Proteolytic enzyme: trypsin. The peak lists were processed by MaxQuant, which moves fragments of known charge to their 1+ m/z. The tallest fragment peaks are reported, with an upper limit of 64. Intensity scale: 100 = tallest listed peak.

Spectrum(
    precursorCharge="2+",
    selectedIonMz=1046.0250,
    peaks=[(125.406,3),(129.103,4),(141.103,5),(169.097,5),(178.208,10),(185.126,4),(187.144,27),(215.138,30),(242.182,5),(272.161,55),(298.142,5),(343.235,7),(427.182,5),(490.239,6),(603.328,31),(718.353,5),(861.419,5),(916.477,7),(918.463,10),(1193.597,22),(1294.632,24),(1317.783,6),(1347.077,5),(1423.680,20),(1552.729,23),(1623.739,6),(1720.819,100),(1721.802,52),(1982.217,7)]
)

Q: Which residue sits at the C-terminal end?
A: Arginine (R).

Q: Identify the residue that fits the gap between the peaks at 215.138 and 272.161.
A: Peak-to-peak difference 57.023; matches glycine (G), residue mass 57.021.

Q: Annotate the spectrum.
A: 490.24 y3+; 603.33 y4+; 718.35 y5+; 918.46 y7+; 1193.60 y9+; 1294.63 y10+; 1423.68 y11+; 1552.73 y12+; 1623.74 y13+; 1720.82 y14+; 215.14 b2+; 272.16 b3+; 187.14 a2+; 141.10 PA-CO internal; 169.10 PA internal; 298.14 PAQ(+0.98) internal; 427.18 PAQ(+0.98)E internal

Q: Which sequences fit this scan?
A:
1. TLGVPAQ(+0.98)ETFQTVDLWER (prob. 99%)

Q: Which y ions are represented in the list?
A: y3, y4, y5, y7, y9, y10, y11, y12, y13 and y14.

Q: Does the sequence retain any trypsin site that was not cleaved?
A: It has none.

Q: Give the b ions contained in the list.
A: b2 and b3.

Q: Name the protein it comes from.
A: Transgelin (LOC118264164, A0A2H1VJF7, Spodoptera frugiperda), residues 99 to 116; it is shared, with other genes numbering 1.